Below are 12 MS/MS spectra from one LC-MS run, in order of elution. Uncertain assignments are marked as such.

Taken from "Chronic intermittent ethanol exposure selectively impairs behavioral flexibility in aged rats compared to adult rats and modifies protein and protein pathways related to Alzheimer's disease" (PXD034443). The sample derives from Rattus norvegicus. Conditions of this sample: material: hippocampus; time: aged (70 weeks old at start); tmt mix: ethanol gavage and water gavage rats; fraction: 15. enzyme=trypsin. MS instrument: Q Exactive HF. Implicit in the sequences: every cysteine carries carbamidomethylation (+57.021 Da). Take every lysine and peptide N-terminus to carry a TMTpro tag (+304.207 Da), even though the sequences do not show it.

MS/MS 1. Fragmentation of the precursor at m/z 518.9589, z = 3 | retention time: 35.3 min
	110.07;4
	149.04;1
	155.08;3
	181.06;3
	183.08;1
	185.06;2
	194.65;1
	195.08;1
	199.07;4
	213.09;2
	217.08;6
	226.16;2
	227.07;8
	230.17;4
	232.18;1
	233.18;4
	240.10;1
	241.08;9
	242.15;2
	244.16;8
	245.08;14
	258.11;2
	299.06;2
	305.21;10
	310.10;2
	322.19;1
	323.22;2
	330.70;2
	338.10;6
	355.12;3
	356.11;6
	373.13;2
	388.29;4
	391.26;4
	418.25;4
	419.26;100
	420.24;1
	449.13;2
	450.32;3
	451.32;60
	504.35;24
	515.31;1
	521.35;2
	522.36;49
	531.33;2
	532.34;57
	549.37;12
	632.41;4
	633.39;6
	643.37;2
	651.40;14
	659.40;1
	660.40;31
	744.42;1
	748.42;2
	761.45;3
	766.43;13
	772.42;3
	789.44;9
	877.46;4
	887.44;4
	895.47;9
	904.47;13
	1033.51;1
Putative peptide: NIQEDEAK
Est. probability: 0.99
Measured neutral mass: 1553.855 Da
Interpreted peaks:
- ED-CO internal, 217.08
- y1^2, 226.16
- ED-H2O internal, 227.07
- QE-H2O internal, 240.10
- IQ internal, 242.15
- ED internal, 245.08
- QE internal, 258.11
- whole tag, 305.21
- QED-H2O internal, 355.12
- QED internal, 373.13
- a1, 391.26
- b1, 419.26
- y1, 451.32
- a2, 504.35
- b2-NH3, 515.31
- y2, 522.36
- b2, 532.34
- a3, 632.41
- y3-H2O, 633.39
- b3-NH3, 643.37
- y3, 651.40
- b3, 660.40
- y4-H2O, 748.42
- a4, 761.45
- y4, 766.43
- b4-NH3, 772.42
- b4, 789.44
- y5-H2O, 877.46
- b5-NH3, 887.44
- y5, 895.47
- b5, 904.47
- b6, 1033.51

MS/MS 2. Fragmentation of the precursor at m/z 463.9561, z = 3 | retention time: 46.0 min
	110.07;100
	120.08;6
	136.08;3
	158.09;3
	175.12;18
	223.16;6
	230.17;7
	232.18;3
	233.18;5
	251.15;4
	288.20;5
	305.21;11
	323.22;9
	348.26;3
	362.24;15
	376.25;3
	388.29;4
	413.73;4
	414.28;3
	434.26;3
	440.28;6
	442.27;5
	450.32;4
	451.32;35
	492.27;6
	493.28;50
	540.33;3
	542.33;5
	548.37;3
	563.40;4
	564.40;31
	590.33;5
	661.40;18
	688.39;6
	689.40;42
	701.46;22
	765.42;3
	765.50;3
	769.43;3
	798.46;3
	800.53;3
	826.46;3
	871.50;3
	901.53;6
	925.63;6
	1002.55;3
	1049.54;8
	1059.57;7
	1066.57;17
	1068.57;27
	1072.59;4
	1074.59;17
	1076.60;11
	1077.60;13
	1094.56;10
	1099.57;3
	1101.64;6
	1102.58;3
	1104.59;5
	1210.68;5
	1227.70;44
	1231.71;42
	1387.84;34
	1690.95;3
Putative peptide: GMPVHLK
Est. probability: 0.99
Measured neutral mass: 1388.846 Da
Interpreted peaks:
- imm. H, 110.07
- HL-CO internal, 223.16
- HL internal, 251.15
- whole tag, 305.21
- b1, 362.24
- b5^2, 413.73
- y1, 451.32
- b2, 493.28
- y2, 564.40
- b3, 590.33
- a4, 661.40
- b4, 689.40
- y3, 701.46
- a5, 798.46
- y4, 800.53
- b5, 826.46

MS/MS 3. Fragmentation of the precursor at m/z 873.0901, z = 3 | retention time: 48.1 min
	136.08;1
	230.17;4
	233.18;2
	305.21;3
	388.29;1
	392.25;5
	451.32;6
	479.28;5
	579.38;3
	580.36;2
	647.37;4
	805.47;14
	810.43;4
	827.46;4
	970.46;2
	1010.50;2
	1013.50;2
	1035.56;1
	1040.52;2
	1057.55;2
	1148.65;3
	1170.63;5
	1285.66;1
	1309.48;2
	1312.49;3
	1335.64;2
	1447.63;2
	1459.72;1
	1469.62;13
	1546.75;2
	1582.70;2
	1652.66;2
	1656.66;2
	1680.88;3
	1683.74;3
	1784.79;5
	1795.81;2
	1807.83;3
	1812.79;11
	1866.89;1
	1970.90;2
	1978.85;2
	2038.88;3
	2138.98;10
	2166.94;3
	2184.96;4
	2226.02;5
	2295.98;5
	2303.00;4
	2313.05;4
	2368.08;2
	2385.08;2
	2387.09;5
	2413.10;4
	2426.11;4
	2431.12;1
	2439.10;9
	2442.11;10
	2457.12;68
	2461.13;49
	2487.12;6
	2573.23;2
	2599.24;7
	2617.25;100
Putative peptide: SSPAYCTSSSDITEPEQK plus a sodium ion in place of a proton (+21.982 Da), site not determined
Est. probability: 0.90
Measured neutral mass: 2616.248 Da
Interpreted peaks:
- imm. Y, 136.08
- whole tag, 305.21
- b1, 392.25
- y1, 451.32
- b2, 479.28
- y2, 579.38
- b4, 647.37
- y4, 805.47
- b5, 810.43
- b6, 970.46
- y6, 1035.56
- y7, 1148.65
- y8, 1285.66
- y10, 1459.72
- b11, 1469.62
- y11, 1546.75
- b12, 1582.70
- b13, 1683.74
- a14, 1784.79
- y13, 1807.83
- b14, 1812.79
- y14, 1970.90
- b16, 2038.88
- y16, 2138.98
- b17, 2166.94
- y17, 2226.02
- precursor, 2617.25

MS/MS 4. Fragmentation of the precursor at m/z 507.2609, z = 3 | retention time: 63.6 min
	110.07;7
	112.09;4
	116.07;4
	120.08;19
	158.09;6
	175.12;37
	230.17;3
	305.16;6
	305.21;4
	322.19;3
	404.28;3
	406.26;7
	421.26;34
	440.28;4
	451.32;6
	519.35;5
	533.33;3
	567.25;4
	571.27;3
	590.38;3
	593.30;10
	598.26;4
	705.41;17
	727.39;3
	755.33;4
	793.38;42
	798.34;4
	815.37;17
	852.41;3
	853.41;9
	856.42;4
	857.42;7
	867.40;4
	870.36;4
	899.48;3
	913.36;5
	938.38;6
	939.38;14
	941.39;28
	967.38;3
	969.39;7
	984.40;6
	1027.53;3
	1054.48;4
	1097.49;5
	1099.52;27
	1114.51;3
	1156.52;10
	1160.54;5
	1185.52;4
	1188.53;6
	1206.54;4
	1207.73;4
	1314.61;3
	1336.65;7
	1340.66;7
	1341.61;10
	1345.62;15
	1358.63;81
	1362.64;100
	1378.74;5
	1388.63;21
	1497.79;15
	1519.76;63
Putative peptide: TLADAEGDVFR + a sodium ion in place of a proton (+21.982 Da) (site open)
Est. probability: 0.90
Measured neutral mass: 1518.761 Da
Interpreted peaks:
- imm. R-NH3, 112.09
- imm. F, 120.08
- y1-NH3, 158.09
- y1, 175.12
- y2-NH3, 305.16
- whole tag, 305.21
- y2, 322.19
- b1, 406.26
- y3, 421.26
- b2, 519.35
- b3, 590.38
- y5, 593.30
- b4, 705.41
- y7-NH3, 798.34
- y7, 815.37
- y8-NH3, 913.36
- y9-NH3, 984.40
- y10-NH3, 1097.49
- b8, 1099.52
- y10, 1114.51
- precursor, 1519.76

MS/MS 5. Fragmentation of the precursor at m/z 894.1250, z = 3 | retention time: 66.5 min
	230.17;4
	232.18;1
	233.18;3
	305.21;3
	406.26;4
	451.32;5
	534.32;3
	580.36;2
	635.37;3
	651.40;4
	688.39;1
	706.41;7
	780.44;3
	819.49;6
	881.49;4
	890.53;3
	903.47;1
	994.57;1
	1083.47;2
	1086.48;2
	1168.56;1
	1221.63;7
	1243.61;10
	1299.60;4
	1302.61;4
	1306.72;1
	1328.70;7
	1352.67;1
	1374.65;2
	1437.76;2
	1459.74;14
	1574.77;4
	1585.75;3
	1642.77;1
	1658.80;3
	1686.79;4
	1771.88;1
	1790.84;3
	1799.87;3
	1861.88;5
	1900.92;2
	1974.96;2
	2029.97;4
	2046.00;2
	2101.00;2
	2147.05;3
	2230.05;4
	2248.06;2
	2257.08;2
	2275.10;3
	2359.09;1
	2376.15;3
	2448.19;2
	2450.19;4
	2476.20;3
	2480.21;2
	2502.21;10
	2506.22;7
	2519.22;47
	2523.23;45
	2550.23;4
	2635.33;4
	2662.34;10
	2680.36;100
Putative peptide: TQTAIASEDMPNTLTEAEK + a sodium ion in place of a proton (+21.982 Da) (site open)
Est. probability: 0.90
Measured neutral mass: 2679.353 Da
Interpreted peaks:
- whole tag, 305.21
- b1, 406.26
- y1, 451.32
- b2, 534.32
- y2, 580.36
- b3, 635.37
- y3, 651.40
- b4-H2O, 688.39
- b4, 706.41
- y4, 780.44
- b5, 819.49
- y5, 881.49
- b6, 890.53
- y6, 994.57
- b9, 1243.61
- y9, 1306.72
- b10, 1374.65
- y10, 1437.76
- y11, 1574.77
- b12, 1585.75
- a13, 1658.80
- b13, 1686.79
- a14, 1771.88
- y13, 1790.84
- b14, 1799.87
- y14, 1861.88
- b15, 1900.92
- y15, 1974.96
- b16, 2029.97
- y16, 2046.00
- b17, 2101.00
- y17, 2147.05
- b18, 2230.05
- y18-H2O, 2257.08
- y18, 2275.10
- precursor, 2680.36

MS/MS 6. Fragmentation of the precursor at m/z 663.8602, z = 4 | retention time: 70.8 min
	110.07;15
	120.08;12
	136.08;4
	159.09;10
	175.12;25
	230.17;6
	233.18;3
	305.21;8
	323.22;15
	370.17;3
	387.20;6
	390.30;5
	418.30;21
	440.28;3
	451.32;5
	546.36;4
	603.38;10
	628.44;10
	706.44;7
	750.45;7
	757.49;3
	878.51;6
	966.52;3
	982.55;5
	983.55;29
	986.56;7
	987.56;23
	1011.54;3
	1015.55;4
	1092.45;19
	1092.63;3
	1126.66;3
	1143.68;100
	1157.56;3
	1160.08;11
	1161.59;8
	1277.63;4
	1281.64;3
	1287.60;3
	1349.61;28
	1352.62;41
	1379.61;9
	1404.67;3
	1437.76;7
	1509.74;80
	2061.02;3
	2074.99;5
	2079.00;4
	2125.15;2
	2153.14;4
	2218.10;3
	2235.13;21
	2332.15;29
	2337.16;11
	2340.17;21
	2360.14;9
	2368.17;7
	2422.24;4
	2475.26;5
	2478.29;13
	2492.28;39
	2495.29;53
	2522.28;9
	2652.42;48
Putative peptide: LPLWQQACADPNKIPDR plus a sodium ion in place of a proton (+21.982 Da), site not determined
Est. probability: 0.40
Measured neutral mass: 2651.412 Da
Interpreted peaks:
- imm. W, 159.09
- y1, 175.12
- whole tag, 305.21
- y3-NH3, 370.17
- y3, 387.20
- a1, 390.30
- b1, 418.30
- b3, 628.44
- PNKI internal, 757.49
- y7-NH3, 1126.66
- y7, 1143.68
- b10, 1509.74
- a13, 2125.15
- b13, 2153.14
- y16-NH3, 2218.10
- y16, 2235.13
- b16, 2478.29
- precursor, 2652.42

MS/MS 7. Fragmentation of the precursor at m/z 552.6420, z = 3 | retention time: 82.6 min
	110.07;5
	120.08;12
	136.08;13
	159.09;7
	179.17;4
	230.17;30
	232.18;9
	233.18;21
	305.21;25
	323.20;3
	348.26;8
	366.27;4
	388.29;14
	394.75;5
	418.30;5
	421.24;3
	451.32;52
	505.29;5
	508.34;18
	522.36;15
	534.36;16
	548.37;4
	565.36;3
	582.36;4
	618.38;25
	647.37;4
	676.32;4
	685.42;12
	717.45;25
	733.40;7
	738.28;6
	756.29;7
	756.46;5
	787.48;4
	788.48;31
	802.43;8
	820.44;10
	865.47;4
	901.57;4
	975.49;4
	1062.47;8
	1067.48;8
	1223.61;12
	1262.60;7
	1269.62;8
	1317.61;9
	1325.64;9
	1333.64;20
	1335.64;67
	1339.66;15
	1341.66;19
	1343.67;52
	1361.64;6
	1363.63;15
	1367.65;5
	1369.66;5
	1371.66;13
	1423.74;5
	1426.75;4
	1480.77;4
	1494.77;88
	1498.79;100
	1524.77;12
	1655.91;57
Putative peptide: unidentified
Measured neutral mass: 1654.904 Da

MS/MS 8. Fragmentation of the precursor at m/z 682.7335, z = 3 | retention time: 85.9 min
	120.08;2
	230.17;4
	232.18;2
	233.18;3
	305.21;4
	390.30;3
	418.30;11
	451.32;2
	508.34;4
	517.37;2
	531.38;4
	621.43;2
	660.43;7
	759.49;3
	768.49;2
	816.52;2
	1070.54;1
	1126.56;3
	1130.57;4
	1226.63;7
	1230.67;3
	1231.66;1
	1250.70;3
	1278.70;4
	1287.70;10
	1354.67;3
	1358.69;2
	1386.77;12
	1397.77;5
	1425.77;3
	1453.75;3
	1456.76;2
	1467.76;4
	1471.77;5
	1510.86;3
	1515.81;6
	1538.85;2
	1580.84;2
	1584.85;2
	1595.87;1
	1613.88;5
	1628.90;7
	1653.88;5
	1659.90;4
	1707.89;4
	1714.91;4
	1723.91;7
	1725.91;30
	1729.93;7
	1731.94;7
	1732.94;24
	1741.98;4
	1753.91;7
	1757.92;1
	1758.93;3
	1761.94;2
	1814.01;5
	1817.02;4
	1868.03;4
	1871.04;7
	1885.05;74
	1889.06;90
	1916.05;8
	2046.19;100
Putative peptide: no reliable match
Measured neutral mass: 2045.179 Da

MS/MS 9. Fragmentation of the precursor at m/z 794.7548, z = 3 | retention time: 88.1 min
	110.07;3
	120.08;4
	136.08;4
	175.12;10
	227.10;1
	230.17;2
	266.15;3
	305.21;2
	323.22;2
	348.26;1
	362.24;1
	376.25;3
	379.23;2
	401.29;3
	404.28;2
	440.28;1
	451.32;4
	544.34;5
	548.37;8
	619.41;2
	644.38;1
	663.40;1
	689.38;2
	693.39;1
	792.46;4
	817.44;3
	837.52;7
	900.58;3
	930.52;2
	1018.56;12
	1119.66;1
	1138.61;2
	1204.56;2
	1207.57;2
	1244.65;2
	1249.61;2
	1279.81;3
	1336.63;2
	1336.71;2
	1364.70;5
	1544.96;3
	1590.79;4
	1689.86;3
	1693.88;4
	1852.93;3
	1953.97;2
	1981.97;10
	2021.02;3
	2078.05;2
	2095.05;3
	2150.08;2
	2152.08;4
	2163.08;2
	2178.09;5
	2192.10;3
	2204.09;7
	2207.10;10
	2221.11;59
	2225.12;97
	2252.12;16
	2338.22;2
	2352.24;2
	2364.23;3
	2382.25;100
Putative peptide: no peptide assigned
Measured neutral mass: 2381.243 Da

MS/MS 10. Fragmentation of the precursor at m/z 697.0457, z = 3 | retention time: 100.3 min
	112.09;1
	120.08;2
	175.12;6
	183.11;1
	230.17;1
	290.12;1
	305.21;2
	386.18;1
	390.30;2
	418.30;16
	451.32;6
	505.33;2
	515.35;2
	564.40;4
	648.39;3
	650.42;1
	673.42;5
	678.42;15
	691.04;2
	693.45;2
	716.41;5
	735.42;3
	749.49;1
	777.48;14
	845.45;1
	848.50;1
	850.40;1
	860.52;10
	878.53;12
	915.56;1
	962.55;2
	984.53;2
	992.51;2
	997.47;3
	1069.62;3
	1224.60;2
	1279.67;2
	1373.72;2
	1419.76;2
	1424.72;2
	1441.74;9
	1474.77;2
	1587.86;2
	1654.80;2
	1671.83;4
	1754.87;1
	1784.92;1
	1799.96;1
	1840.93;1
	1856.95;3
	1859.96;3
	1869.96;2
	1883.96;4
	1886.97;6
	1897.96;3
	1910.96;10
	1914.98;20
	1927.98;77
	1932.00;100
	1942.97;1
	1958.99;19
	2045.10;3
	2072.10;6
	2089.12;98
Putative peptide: not identified
Measured neutral mass: 2088.115 Da

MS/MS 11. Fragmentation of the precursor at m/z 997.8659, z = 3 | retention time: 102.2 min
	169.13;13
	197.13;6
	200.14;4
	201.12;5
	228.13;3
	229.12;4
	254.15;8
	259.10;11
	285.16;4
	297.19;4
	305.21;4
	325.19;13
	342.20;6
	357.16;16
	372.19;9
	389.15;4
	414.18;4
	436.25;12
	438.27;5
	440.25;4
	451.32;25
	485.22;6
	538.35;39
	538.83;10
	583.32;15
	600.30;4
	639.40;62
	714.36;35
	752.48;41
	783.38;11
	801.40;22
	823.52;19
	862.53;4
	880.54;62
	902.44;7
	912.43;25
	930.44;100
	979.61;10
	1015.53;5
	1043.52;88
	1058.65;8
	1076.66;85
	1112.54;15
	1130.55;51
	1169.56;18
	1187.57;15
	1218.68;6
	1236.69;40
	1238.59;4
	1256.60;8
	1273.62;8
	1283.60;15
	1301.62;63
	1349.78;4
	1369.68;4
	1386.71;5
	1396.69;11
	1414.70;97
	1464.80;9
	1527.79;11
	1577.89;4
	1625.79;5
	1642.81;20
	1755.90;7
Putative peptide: MFMSELSGNIIDICPVGALTSK
Est. probability: 0.99
Measured neutral mass: 2990.576 Da
Interpreted peaks:
- PV-CO internal, 169.13
- PV internal, 197.13
- NI-CO internal, 200.14
- LS internal, 201.12
- NI internal, 228.13
- ID internal, 229.12
- PVG internal, 254.15
- SGN internal, 259.10
- GNI internal, 285.16
- whole tag, 305.21
- PVGA internal, 325.19
- IID internal, 342.20
- CPV internal, 357.16
- LSGN internal, 372.19
- DIC internal, 389.15
- CPVG internal, 414.18
- b1, 436.25
- PVGAL internal, 438.27
- y1, 451.32
- y2, 538.35
- y8^2, 538.83
- b2, 583.32
- y3, 639.40
- b3, 714.36
- y4, 752.48
- b4-H2O, 783.38
- b4, 801.40
- y5, 823.52
- y6-H2O, 862.53
- y6, 880.54
- a5, 902.44
- b5-H2O, 912.43
- b5, 930.44
- y7, 979.61
- a6, 1015.53
- b6, 1043.52
- y8-H2O, 1058.65
- y8, 1076.66
- b7-H2O, 1112.54
- b7, 1130.55
- b8-H2O, 1169.56
- b8, 1187.57
- y9-H2O, 1218.68
- y9, 1236.69
- a9, 1273.62
- b9-H2O, 1283.60
- b9, 1301.62
- y10, 1349.78
- a10, 1386.71
- b10-H2O, 1396.69
- b10, 1414.70
- y11, 1464.80
- b11, 1527.79
- y12, 1577.89
- b12-NH3, 1625.79
- b12, 1642.81
- b13, 1755.90

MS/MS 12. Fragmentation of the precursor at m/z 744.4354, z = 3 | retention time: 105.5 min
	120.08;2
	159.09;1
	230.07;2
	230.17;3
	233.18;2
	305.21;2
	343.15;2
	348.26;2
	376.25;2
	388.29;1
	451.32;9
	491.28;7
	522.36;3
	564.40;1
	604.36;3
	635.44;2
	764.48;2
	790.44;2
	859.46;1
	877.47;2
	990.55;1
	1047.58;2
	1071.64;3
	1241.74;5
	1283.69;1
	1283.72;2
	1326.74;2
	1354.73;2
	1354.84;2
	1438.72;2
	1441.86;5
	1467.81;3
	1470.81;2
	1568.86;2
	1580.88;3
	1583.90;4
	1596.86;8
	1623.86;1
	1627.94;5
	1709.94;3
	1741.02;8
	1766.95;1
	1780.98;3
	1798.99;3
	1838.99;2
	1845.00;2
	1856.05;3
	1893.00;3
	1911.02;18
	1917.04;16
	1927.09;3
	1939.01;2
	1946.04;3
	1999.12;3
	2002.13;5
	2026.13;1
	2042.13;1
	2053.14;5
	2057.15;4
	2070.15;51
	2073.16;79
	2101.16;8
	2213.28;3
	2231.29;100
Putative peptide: no confident match
Measured neutral mass: 2230.284 Da